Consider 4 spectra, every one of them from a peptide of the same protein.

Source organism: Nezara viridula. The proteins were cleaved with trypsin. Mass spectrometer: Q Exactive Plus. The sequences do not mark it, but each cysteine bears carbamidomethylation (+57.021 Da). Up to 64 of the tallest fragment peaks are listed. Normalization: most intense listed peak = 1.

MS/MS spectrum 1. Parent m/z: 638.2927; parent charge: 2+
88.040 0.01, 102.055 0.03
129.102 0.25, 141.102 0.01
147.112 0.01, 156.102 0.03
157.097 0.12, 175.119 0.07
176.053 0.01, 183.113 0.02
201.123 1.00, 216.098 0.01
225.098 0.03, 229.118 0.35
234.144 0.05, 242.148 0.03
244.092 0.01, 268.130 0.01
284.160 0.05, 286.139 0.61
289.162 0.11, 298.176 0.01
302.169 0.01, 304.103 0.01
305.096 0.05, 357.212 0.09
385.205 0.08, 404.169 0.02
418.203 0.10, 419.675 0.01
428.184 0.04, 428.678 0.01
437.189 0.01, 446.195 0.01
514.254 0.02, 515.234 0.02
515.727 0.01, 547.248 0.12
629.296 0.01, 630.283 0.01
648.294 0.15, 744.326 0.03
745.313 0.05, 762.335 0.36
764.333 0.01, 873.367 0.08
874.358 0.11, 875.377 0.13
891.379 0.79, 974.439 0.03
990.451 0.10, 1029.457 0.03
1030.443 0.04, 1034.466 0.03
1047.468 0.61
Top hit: DIGVENTEENR
Confidence: near certain
Peak assignments:
a1 88.040
imm E 102.055
int GV-CO 129.102
int GV 157.097
y1 175.119
a2 201.123
int NT 216.098
b2 229.118
int EN 244.092
b3-H2O 268.130
b3 286.139
y2 289.162
a4 357.212
b4 385.205
y3 418.203
y7-H2O++ 437.189
y7++ 446.195
b5 514.254
y9-H2O++ 515.234
y9-NH3++ 515.727
y4 547.248
y5-H2O 630.283
y5 648.294
y6-H2O 744.326
y6-NH3 745.313
y6 762.335
y7-H2O 873.367
y7-NH3 874.358
y7 891.379
y8 990.451
y9-H2O 1029.457
y9-NH3 1030.443
y9 1047.468

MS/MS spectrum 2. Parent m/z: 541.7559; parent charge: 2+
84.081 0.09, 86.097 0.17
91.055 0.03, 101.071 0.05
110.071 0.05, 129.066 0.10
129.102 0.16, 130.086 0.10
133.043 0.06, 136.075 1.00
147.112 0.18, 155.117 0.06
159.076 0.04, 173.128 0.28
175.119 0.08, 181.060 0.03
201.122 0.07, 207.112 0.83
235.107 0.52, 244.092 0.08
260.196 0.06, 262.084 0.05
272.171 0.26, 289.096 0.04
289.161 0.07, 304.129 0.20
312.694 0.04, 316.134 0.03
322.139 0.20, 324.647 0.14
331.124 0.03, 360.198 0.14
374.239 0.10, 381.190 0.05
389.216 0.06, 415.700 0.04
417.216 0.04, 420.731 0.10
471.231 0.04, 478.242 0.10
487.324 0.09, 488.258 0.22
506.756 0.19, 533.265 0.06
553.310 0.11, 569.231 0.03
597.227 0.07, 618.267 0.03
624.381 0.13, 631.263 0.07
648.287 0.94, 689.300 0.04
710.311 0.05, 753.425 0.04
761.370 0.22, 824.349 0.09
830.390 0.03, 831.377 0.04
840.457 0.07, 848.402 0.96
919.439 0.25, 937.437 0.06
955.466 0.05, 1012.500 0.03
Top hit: YASICQANR
Confidence: near certain
Peak assignments:
imm L/I 86.097
imm Q 101.071
imm C(cam) 133.043
imm Y 136.075
int AS 159.076
int SI-CO 173.128
y1 175.119
int SI 201.122
a2 207.112
b2 235.107
int CQ 289.096
y2 289.161
b3-H2O 304.129
y5-NH3++ 316.134
b3 322.139
y5++ 324.647
y3 360.198
y6++ 381.190
y7-H2O++ 415.700
b4-H2O 417.216
y4-NH3 471.231
y4 488.258
y5-NH3 631.263
y5 648.287
y6 761.370
y7-H2O 830.390
y7-NH3 831.377
y7 848.402
y8 919.439
Probably co-isolated: AGDSEHINLK [z=2] - b2 129.066, y1 147.112, b3 244.092, y2 260.196, b4 331.124, y3 374.239, y4 487.324, b6 597.227, y5 624.381, b7 710.311, y6 753.425, b8 824.349, y7 840.457, b9 937.437, y9 1012.500

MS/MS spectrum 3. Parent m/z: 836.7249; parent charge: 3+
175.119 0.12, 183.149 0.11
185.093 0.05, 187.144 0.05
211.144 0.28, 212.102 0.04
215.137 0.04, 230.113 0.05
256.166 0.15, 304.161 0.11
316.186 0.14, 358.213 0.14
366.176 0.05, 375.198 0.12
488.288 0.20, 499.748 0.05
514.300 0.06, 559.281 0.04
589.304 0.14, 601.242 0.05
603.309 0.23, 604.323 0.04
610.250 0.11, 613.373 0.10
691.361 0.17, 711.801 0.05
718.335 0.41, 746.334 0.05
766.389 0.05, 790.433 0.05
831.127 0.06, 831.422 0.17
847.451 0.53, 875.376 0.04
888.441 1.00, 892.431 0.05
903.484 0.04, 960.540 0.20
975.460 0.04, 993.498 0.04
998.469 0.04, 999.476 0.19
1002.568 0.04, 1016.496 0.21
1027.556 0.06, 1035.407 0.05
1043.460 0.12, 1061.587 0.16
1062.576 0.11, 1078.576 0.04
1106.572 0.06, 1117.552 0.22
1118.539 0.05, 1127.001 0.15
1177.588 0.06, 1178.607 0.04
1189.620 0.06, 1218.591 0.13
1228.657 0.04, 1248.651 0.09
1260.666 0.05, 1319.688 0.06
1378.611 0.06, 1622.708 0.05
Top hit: GVVPLFGSEDECTTQGLDDLAER
Confidence: near certain
Peak assignments:
y1 175.119
int PL-CO 183.149
int PL 211.144
int TQ-H2O 212.102
int TQ 230.113
b3 256.166
y2 304.161
int PLF 358.213
y3 375.198
y4 488.288
y9-H2O++ 499.748
y10++ 559.281
y5 603.309
b6 613.373
y6 718.335
y7 831.422
y8 888.441
y9-NH3 999.476
y9 1016.496
y10 1117.552
y20++ 1127.001
y11 1218.591
y12 1378.611
y14 1622.708

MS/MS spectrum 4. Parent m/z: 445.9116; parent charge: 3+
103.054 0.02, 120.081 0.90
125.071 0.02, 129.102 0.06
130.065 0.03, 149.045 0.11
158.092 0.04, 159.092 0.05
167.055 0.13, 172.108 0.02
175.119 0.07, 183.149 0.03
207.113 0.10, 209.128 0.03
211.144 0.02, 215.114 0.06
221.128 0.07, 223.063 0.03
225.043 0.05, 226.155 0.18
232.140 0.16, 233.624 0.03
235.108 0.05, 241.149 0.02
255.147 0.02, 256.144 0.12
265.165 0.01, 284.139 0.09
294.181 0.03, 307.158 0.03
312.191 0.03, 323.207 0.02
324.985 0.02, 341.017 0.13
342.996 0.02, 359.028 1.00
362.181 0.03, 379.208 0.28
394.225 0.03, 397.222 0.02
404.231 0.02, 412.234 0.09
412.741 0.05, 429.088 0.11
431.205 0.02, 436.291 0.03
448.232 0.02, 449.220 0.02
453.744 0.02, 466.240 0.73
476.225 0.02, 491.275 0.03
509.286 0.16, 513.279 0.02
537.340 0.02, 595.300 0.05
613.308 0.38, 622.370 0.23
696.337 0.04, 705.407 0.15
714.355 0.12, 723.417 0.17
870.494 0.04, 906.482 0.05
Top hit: KPWPLTFSFGR
Confidence: near certain
Peak assignments:
imm F 120.081
y1-NH3 158.092
imm W 159.092
y1 175.119
int PL-CO 183.149
int FS-CO 207.113
b2-NH3 209.128
int PL 211.144
y2-NH3 215.114
b2 226.155
y2 232.140
y4++ 233.624
int FS 235.108
b4++ 255.147
int PW-CO 256.144
int PW 284.139
int PLT-H2O 294.181
y5++ 307.158
int PLT 312.191
y3-NH3 362.181
y3 379.208
b3-H2O 394.225
int WPL 397.222
b3 412.234
y4-H2O 448.232
y8-H2O++ 453.744
y4 466.240
b4-H2O 491.275
b4 509.286
y5-H2O 595.300
y5 613.308
b5 622.370
b6-H2O 705.407
y6 714.355
b6 723.417
b7 870.494
y8-H2O 906.482

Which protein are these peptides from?
Fructose-bisphosphate aldolase (NEZAVI_LOCUS7784, A0A9P0H9V5).

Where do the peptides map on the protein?
DIGVENTEENR (46-56), GVVPLFGSEDECTTQGLDDLAER (112-134), YASICQANR (174-182), KPWPLTFSFGR (294-304).

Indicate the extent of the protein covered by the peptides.
54 of its 364 residues (15%).